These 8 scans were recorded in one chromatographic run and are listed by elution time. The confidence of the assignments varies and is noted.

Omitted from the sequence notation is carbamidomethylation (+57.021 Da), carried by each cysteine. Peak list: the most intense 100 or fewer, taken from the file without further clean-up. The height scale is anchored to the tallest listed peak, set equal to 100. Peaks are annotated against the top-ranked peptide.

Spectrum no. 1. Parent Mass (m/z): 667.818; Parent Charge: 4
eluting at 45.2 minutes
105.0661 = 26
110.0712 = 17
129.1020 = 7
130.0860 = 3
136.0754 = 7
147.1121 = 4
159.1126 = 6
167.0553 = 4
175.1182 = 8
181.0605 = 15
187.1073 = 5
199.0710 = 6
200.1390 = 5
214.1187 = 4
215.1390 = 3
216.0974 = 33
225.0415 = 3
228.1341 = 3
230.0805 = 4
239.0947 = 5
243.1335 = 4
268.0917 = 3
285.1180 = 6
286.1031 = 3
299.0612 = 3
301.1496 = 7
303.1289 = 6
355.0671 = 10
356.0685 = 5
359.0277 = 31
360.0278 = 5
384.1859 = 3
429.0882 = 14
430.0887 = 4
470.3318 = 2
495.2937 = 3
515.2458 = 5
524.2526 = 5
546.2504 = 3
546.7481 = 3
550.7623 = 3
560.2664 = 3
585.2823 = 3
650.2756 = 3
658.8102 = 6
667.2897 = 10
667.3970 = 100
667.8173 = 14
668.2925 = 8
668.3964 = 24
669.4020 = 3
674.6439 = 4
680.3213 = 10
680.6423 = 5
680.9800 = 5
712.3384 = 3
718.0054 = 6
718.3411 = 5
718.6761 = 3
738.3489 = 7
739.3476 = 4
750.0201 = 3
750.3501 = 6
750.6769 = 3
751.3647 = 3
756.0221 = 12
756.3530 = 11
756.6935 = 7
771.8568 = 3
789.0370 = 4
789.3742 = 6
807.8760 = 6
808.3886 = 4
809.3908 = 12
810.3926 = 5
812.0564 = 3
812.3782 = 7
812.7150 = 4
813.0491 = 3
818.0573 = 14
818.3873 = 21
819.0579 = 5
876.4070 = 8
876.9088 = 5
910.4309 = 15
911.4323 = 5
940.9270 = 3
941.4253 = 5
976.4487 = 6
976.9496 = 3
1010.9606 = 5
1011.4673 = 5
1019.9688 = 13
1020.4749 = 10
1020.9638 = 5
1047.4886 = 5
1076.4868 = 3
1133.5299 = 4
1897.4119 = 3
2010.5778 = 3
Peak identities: y1 +R = 175.1182; y6 = 738.3489; y7 +A = 809.3908; y8 +T = 910.4309; y9 +H = 1047.4886; y9++ = 524.2526; y15++ = 807.8760; y16++ +H = 876.4070; y17++ +E = 940.9270; y18++ +A = 976.4487; y19++ +S = 1019.9688; y19+++ = 680.3213; y20++ +L = 1076.4868; y20+++ = 718.0054; y21++ +N = 1133.5299; y21+++ = 756.0221; y22+++ +V = 789.0370; y23+++ +S = 818.0573; b2 +SQ = 216.0974; b3 +S = 303.1289; y5-NH3 = 650.2756; y9-H2O++ = 515.2458; y10-H2O++ = 550.7623; y19-H2O++ = 1010.9606; b2-NH3 = 199.0710; b3-H2O = 285.1180; b3-NH3 = 286.1031; b4-H2O = 384.1859; SV-CO internal = 159.1126; SV internal = 187.1073; NL-CO internal = 200.1390; VN internal = 214.1187; NL internal = 228.1341; SVN internal = 301.1496; imm. H = 110.0712; imm. Y = 136.0754; y20+++ 13C = 718.3411; y20+++ 13C2 = 718.6761; y6 13C = 739.3476; y21+++ 13C = 756.3530; y21+++ 13C2 = 756.6935; y22+++ 13C = 789.3742; y7 13C = 810.3926; y23+++ 13C = 818.3873; y16++ 13C = 876.9088; y8 13C = 911.4323; y17++ 13C = 941.4253; y18++ 13C = 976.9496; y19-H2O++ 13C = 1011.4673; y19++ 13C = 1020.4749
Rank 1: SQSVNLSAEHDQGPVAHTAANQYSR selected as M+1
Probability correct: 99%
Source protein: BAT2 N-terminal domain-containing protein (AXG93_1487s1160, A0A176WN51)
Species: Marchantia polymorpha

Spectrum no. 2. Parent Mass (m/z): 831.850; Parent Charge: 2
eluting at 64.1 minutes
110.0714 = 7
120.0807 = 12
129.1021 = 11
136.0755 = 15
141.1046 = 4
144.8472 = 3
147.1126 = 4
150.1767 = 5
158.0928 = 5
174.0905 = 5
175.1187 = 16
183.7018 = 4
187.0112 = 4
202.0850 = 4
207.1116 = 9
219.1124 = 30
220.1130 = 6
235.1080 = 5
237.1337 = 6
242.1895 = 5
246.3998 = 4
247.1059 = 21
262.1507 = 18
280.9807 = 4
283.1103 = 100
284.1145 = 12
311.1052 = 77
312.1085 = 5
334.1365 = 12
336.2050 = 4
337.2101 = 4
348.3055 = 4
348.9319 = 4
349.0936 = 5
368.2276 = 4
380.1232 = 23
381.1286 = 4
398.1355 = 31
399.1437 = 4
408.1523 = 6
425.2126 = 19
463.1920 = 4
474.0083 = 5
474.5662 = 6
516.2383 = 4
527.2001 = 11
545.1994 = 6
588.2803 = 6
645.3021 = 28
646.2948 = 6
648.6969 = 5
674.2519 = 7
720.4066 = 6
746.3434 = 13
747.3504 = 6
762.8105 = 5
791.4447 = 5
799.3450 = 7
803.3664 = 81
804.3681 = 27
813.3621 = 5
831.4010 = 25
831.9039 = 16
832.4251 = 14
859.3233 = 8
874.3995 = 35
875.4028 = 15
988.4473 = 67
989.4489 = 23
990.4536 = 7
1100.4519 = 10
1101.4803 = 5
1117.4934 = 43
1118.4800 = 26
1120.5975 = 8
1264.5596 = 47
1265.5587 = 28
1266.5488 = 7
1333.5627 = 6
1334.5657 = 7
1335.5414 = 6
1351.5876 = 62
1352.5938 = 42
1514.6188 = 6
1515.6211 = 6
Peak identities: y1 +R = 175.1187; y2 +S = 262.1507; y3 +Y = 425.2126; y4 +Y = 588.2803; y5 +G = 645.3021; y6 +T = 746.3434; y7 +G = 803.3664; y8 +A = 874.3995; y9 +N = 988.4473; y10 +E = 1117.4934; y11 +F = 1264.5596; y12 +S = 1351.5876; b2 +M[+15.9949]Y = 311.1052; b3 +S = 398.1355; b4 +F = 545.1994; b5 +E = 674.2519; b7 +NA = 859.3233; y1-NH3 = 158.0928; y10-NH3 = 1100.4519; y12-H2O = 1333.5627; y12-NH3 = 1334.5657; b2-CH4SO = 247.1059; b3-CH4SO = 334.1365; b3-H2O = 380.1232; b4-H2O = 527.2001; a2 = 283.1103; precursor-CH4SO++ = 799.3450; SF-CO internal = 207.1116; SF internal = 235.1080; imm. F = 120.0807; imm. Y = 136.0755; a2 13C = 284.1145; b2 13C = 312.1085; b3-H2O 13C = 381.1286; y6 13C = 747.3504; y7 13C = 804.3681; y8 13C = 875.4028; y9 13C = 989.4489; y9 13C2 = 990.4536; y11 13C = 1265.5587; y12 13C = 1352.5938
Rank 1: M[+15.9949]YSFENAGTGYYSR selected as M+1
Probability correct: 99%

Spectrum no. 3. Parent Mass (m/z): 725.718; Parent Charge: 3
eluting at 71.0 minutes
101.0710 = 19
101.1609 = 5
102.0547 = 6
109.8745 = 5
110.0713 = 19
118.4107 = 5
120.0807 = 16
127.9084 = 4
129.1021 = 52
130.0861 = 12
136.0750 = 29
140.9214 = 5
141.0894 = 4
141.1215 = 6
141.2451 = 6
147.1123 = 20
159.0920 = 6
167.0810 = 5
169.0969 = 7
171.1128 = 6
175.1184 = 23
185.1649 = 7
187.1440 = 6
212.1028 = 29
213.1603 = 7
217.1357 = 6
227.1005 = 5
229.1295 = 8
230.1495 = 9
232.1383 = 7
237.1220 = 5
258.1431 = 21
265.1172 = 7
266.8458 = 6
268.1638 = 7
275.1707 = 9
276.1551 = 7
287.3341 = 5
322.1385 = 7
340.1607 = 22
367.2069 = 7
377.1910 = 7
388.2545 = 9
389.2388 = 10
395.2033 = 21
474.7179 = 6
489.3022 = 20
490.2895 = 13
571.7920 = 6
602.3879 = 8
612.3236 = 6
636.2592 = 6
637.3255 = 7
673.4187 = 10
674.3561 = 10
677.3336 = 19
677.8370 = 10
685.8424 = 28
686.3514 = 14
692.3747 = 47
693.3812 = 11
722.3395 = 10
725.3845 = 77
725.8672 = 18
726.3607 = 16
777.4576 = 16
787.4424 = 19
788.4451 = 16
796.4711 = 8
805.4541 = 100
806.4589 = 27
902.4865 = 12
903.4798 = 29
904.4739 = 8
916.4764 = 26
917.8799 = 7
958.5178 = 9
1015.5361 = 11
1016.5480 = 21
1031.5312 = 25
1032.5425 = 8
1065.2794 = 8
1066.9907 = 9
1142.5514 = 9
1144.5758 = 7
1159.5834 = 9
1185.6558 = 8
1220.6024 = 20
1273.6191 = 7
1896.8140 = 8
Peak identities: y1 +K = 147.1123; y2 +Q = 275.1707; y3 +L = 388.2545; y4 +T = 489.3022; y5 +L = 602.3879; y6 +A = 673.4187; y8 +DN[+0.9840] = 903.4798; y9 +Q = 1031.5312; y10 +Q = 1159.5834; y11 +N = 1273.6191; y11++ = 637.3255; y12++ +P = 685.8424; b2 +VA = 171.1128; b3 +S = 258.1431; b4 +H = 395.2033; b7 +PSL = 692.3747; b8 +L = 805.4541; b10 +PN = 1016.5480; y1-H2O = 129.1021; y1-NH3 = 130.0861; y10-NH3 = 1142.5514; y10-NH3++ = 571.7920; y12-NH3++ = 677.3336; b4-H2O = 377.1910; b7-H2O = 674.3561; b8-H2O = 787.4424; a3 = 230.1495; a4 = 367.2069; a8 = 777.4576; PN internal = 212.1028; PNQ internal = 340.1607; imm. Q = 101.0710; imm. H = 110.0713; y12-NH3++ 13C = 677.8370; b7 13C = 693.3812; b8-H2O 13C = 788.4451; b8 13C = 806.4589; y9 13C = 1032.5425
Rank 1: VASHPSLLPNQQDN[+0.9840]ALTLQK
Probability correct: 60%
Not ruled out: VASHPSLLPNQQ[+0.9840]DNALTLQK, probability 40%

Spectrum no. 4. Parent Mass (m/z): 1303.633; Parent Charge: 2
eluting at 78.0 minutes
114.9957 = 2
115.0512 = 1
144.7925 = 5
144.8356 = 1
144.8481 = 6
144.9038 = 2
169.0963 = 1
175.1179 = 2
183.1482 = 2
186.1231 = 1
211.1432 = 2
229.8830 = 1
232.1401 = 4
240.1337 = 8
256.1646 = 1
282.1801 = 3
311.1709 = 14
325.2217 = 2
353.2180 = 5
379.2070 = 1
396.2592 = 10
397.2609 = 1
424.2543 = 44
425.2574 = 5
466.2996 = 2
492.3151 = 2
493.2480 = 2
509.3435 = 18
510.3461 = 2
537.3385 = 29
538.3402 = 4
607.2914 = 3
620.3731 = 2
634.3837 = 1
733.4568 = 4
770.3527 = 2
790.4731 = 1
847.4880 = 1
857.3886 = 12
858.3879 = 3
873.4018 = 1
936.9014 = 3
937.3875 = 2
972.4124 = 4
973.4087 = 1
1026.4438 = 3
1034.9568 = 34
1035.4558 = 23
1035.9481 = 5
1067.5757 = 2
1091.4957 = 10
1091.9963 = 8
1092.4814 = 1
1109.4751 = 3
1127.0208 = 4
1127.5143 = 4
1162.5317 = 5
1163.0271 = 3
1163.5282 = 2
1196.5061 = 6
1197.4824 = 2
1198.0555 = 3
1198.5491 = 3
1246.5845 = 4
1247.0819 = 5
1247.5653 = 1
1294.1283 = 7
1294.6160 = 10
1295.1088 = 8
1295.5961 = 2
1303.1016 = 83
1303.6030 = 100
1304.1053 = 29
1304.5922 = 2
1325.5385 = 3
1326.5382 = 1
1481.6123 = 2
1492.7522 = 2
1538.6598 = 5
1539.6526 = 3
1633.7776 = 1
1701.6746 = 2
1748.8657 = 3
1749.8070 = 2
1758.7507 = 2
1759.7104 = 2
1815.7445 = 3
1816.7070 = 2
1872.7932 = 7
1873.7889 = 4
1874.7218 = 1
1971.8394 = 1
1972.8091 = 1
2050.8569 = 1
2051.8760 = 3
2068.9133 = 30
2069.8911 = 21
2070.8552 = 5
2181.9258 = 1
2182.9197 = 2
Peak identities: y1 +R = 175.1179; y2 +G = 232.1401; y3 +F = 379.2070; y4 +N = 493.2480; y5 +N = 607.2914; y6 +Y = 770.3527; y7 +S = 857.3886; y8 +D = 972.4124; y9 +H = 1109.4751; y10 +S = 1196.5061; y11 +E = 1325.5385; y13 +GV = 1481.6123; y14 +G = 1538.6598; y16 +GY = 1758.7507; y17 +G = 1815.7445; y18 +G = 1872.7932; y18++ = 936.9014; y19 +V = 1971.8394; y20 +P = 2068.9133; y20++ = 1034.9568; y21++ +L = 1091.4957; y22++ +A = 1127.0208; y23++ +A = 1162.5317; y24++ +A = 1198.0555; y25++ +P = 1246.5845; b2 +LP = 211.1432; b3 +A = 282.1801; b4 +A = 353.2180; b5 +A = 424.2543; b6 +L = 537.3385; b7 +P = 634.3837; b8 +V = 733.4568; b9 +G = 790.4731; b10 +G = 847.4880; b12 +GY = 1067.5757; b19 = 1748.8657; y20-H2O = 2050.8569; y20-NH3 = 2051.8760; y20-NH3++ = 1026.4438; a2 = 183.1482; a4 = 325.2217; a5 = 396.2592; a6 = 509.3435; precursor-H2O++ = 1294.1283; GG internal = 115.0512; PA internal = 169.0963; PAA internal = 240.1337; AAL internal = 256.1646; PAAA internal = 311.1709; a5 13C = 397.2609; b5 13C = 425.2574; a6 13C = 510.3461; b6 13C = 538.3402; y7 13C = 858.3879; y8 13C = 973.4087; y20++ 13C = 1035.4558; y21++ 13C = 1091.9963; y22++ 13C = 1127.5143; y23++ 13C = 1163.0271; y23++ 13C2 = 1163.5282; y24++ 13C = 1198.5491; y25++ 13C = 1247.0819; y11 13C = 1326.5382; y14 13C = 1539.6526; y18 13C = 1873.7889
Rank 1: LPAAALPVGGGYGGVESHDSYNNFGR selected as M+1
Probability correct: 99%

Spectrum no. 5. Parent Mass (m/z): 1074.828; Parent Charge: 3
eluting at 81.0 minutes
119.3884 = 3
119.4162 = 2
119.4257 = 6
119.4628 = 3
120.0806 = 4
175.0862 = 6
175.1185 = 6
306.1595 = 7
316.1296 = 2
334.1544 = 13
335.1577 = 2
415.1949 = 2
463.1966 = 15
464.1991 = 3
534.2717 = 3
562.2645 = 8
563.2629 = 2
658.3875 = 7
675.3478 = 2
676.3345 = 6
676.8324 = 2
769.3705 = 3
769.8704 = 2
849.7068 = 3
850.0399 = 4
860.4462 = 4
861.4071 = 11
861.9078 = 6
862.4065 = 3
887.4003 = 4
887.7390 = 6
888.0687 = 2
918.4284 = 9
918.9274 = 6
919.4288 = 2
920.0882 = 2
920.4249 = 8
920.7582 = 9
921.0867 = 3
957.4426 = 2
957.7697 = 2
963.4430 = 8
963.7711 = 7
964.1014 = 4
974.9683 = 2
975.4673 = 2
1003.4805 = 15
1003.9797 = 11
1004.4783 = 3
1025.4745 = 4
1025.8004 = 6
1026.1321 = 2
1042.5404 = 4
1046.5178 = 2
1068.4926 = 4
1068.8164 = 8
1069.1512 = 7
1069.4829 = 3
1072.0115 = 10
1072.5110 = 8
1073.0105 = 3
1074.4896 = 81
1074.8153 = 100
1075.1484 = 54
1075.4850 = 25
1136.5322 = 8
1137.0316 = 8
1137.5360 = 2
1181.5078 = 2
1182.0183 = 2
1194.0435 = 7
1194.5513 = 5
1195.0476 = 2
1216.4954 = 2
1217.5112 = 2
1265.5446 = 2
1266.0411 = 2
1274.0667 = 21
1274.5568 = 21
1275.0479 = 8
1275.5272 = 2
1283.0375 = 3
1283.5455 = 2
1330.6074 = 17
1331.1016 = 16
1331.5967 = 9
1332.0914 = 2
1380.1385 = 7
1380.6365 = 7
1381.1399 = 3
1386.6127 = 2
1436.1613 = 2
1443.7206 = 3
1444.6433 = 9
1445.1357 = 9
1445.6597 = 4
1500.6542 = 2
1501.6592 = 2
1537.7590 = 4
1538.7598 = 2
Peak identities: y1 +R = 175.1185; y5 = 658.3875; y7 +SD = 860.4462; y11++ = 676.3345; y13++ +GE = 769.3705; y15++ +PS = 861.4071; y16++ +N = 918.4284; y17++ +I = 974.9683; y18++ +G = 1003.4805; y19++ +H = 1072.0115; y20++ +E = 1136.5322; y21++ +D = 1194.0435; y22++ +C = 1274.0667; y23++ +I = 1330.6074; y24++ +V = 1380.1385; y24+++ = 920.4249; y25++ +E = 1444.6433; y25+++ = 963.4430; b2 +FW = 334.1544; b3 +E = 463.1966; b4 +V = 562.2645; b5 +I = 675.3478; b9 = 1216.4954; b11 +GI = 1386.6127; b12 +N = 1500.6542; b20++ = 1181.5078; y22-NH3++ = 1265.5446; a2 = 306.1595; a4 = 534.2717; precursor-H2O+++ = 1068.4926; precursor+++ = 1074.4896; WE internal = 316.1296; WEV internal = 415.1949; imm. F = 120.0806; b2 13C = 335.1577; b3 13C = 464.1991; b4 13C = 563.2629; y11++ 13C = 676.8324; y13++ 13C = 769.8704; y15++ 13C = 861.9078; y15++ 13C2 = 862.4065; y16++ 13C = 918.9274; y16++ 13C2 = 919.4288; y24+++ 13C = 920.7582; y24+++ 13C2 = 921.0867; y25+++ 13C = 963.7711; y25+++ 13C2 = 964.1014; y17++ 13C = 975.4673; y18++ 13C = 1003.9797; y18++ 13C2 = 1004.4783; y19++ 13C = 1072.5110; y19++ 13C2 = 1073.0105; precursor+++ 13C = 1074.8153; precursor+++ 13C2 = 1075.1484; precursor+++ 13C3 = 1075.4850; y20++ 13C = 1137.0316; y20++ 13C2 = 1137.5360; b20++ 13C = 1182.0183; y21++ 13C = 1194.5513; y21++ 13C2 = 1195.0476; y22-NH3++ 13C = 1266.0411; y23++ 13C = 1331.1016; y23++ 13C2 = 1331.5967; y23++ 13C3 = 1332.0914; y24++ 13C = 1380.6365; y24++ 13C2 = 1381.1399; y25++ 13C = 1445.1357; b12 13C = 1501.6592
Rank 1: FWEVICDEHGINPSGEYRGDSDLQLER selected as M+1
Probability correct: 99%

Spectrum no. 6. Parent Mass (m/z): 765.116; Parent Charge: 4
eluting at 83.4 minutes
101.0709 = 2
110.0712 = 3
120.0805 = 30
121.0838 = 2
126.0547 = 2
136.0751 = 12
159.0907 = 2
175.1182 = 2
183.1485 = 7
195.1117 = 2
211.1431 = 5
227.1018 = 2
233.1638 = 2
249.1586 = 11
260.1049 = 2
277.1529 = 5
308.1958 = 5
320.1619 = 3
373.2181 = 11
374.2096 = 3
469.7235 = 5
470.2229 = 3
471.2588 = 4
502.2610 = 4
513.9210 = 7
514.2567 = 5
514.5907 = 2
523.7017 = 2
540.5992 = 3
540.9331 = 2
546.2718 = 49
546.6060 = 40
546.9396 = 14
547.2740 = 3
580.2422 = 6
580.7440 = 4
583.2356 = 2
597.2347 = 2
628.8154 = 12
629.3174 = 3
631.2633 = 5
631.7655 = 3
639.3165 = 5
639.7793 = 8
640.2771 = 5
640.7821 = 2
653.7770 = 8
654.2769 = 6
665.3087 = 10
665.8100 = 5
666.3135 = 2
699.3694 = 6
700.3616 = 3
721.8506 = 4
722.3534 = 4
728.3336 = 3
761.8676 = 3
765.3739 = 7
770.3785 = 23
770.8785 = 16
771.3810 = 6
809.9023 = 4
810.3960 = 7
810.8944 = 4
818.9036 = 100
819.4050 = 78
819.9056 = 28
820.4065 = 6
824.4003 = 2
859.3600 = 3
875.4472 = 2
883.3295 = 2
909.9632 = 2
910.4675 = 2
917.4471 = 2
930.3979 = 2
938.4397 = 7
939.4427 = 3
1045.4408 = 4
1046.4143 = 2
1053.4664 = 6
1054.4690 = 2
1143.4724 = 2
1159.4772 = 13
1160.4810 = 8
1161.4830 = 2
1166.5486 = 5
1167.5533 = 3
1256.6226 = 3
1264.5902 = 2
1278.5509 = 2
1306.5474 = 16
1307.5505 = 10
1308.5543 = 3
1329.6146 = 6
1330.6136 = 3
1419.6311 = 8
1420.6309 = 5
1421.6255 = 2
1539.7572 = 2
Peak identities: y1 +R = 175.1182; y3 +PT = 373.2181; y4 +E = 502.2610; y5 +H = 639.3165; y5++ = 320.1619; y7 +GQ = 824.4003; y8 +N = 938.4397; y8++ = 469.7235; y9 +D = 1053.4664; y10 +L = 1166.5486; y11 +Y = 1329.6146; y11++ = 665.3087; y12++ +I = 721.8506; y13 +P = 1539.7572; y13++ = 770.3785; y13+++ = 513.9210; y14++ +P = 818.9036; y14+++ = 546.2718; y15++ +L = 875.4472; b2 +LY = 277.1529; b6 = 728.3336; b9 +MAD = 1045.4408; b10 +N = 1159.4772; b10++ = 580.2422; b11 +F = 1306.5474; b11++ = 653.7770; b12 +L = 1419.6311; y13-NH3++ = 761.8676; y14-H2O++ = 809.9023; y14-NH3++ = 810.3960; a2 = 249.1586; a11 = 1278.5509; LP-CO internal = 183.1485; PP internal = 195.1117; LP internal = 211.1431; EP internal = 227.1018; LPP internal = 308.1958; PPIY internal = 471.2588; PPIYLD internal = 699.3694; imm. Q = 101.0709; imm. H = 110.0712; imm. F = 120.0805; imm. Y = 136.0751; imm. F 13C = 121.0838; y8++ 13C = 470.2229; y13+++ 13C = 514.2567; y13+++ 13C2 = 514.5907; y14+++ 13C = 546.6060; y14+++ 13C2 = 546.9396; y14+++ 13C3 = 547.2740; b10++ 13C = 580.7440; b11++ 13C = 654.2769; y11++ 13C = 665.8100; y11++ 13C2 = 666.3135; y12++ 13C = 722.3534; y13++ 13C = 770.8785; y13++ 13C2 = 771.3810; y14-NH3++ 13C = 810.8944; y14++ 13C = 819.4050; y14++ 13C2 = 819.9056; y14++ 13C3 = 820.4065; y8 13C = 939.4427; y9 13C = 1054.4690; b10 13C = 1160.4810; b10 13C2 = 1161.4830; y10 13C = 1167.5533; b11 13C = 1307.5505; b11 13C2 = 1308.5543; y11 13C = 1330.6136; b12 13C = 1420.6309; b12 13C2 = 1421.6255
Rank 1: LYQDAHMADNFLPPIYLDNGQHEPTR selected as M+2
Probability correct: 99%

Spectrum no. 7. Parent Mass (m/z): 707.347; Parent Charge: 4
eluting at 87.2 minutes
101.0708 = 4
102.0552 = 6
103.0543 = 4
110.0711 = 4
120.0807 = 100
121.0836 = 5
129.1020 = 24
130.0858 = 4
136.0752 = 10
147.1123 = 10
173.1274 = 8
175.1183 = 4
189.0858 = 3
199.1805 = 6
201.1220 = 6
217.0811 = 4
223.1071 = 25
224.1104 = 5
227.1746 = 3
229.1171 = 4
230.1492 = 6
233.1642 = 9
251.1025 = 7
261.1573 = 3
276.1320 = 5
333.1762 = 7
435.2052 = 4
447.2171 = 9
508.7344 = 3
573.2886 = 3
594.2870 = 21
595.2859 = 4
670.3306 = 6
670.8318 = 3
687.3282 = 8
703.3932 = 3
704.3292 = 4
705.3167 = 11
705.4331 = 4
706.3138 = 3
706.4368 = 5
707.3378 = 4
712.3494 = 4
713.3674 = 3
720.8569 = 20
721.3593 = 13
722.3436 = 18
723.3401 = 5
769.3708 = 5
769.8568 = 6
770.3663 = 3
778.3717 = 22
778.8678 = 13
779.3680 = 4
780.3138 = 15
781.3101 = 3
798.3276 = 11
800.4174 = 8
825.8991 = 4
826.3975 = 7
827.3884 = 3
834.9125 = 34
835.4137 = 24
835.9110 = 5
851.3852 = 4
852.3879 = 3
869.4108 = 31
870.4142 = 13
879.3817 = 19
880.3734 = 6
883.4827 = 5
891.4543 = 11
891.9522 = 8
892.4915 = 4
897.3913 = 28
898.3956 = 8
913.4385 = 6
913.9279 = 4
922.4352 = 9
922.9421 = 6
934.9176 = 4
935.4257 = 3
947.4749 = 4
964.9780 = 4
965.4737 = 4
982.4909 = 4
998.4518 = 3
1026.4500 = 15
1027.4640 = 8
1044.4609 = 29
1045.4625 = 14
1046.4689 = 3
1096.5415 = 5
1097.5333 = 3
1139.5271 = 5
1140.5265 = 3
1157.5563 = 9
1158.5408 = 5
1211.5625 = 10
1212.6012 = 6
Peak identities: y1 +K = 147.1123; y3 +GE = 333.1762; y4 +N = 447.2171; y5 +F = 594.2870; y6 +Q = 722.3436; y7 +F = 869.4108; y7++ = 435.2052; y8 +I = 982.4909; y9 +N = 1096.5415; y10 +D = 1211.5625; y11++ +K = 670.3306; y12++ +T = 720.8569; y13++ +D = 778.3717; y14++ +L = 834.9125; y15++ +I = 891.4543; y16++ +F = 964.9780; b2 +ES = 217.0811; b7 = 798.3276; b8 +V = 897.3913; b9 +F = 1044.4609; b16++ = 922.4352; y1-H2O = 129.1020; y1-NH3 = 130.0858; y6-H2O = 704.3292; y6-NH3 = 705.3167; y12-NH3++ = 712.3494; y13-H2O++ = 769.3708; y13-NH3++ = 769.8568; y14-H2O++ = 825.8991; y14-NH3++ = 826.3975; b7-H2O = 780.3138; b8-H2O = 879.3817; b9-H2O = 1026.4500; b10-H2O = 1139.5271; b16-H2O++ = 913.4385; b16-NH3++ = 913.9279; a1 = 102.0552; a2 = 189.0858; SL-CO internal = 173.1274; IL-CO internal = 199.1805; SL internal = 201.1220; IL internal = 227.1746; LD internal = 229.1171; TK internal = 230.1492; FI-CO internal = 233.1642; FI internal = 261.1573; FQ internal = 276.1320; imm. Q = 101.0708; imm. H = 110.0711; imm. F = 120.0807; imm. F 13C = 121.0836; y5 13C = 595.2859; y11++ 13C = 670.8318; y6-NH3 13C = 706.3138; y12++ 13C = 721.3593; y13++ 13C = 778.8678; y13++ 13C2 = 779.3680; b7-H2O 13C = 781.3101; y14++ 13C = 835.4137; y14++ 13C2 = 835.9110; y7 13C = 870.4142; y15++ 13C = 891.9522; b8 13C = 898.3956; b16++ 13C = 922.9421; y16++ 13C = 965.4737; b9 13C = 1045.4625; b9 13C2 = 1046.4689; b10-H2O 13C = 1140.5265
Rank 1: ESLTHDDVFILDTKDNIFQFNGEK selected as M+1
Probability correct: 99%

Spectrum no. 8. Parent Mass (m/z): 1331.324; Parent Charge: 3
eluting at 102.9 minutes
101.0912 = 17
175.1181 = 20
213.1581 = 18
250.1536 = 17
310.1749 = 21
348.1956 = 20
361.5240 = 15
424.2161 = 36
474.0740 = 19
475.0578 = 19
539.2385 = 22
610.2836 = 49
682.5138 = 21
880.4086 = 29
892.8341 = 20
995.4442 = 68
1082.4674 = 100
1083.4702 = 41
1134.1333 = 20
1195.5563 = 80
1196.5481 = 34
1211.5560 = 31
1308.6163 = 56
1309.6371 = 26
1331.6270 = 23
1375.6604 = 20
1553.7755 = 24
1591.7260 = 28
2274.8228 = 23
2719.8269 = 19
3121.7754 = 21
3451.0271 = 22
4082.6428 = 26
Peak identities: y2 +YK = 310.1749; y3 +N = 424.2161; y4 +D = 539.2385; y5 +A = 610.2836; y8 +AAQ = 880.4086; y9 +D = 995.4442; y10 +S = 1082.4674; y11 +I = 1195.5563; y12 +L = 1308.6163; b16 = 1591.7260; VL internal = 213.1581; y10 13C = 1083.4702
Rank 1: AAGFTEETGTLGDVLETVSESDLVM[+15.9949]LLISDAAQADNYK selected as M+2
Probability correct: 60%

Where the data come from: Derived from Marchantia polymorpha. Conditions of this sample: run type: fraction series; material: thallus with rhizoids; pooled conditions: Tak-1, Tak-2, Mpfer-1, Mpmri-1; extract: strong cation exchange fractionation; fraction: SCX fraction 8. The digestion used trypsin. Fragmentation by HCD; spectra measured on Q Exactive Plus.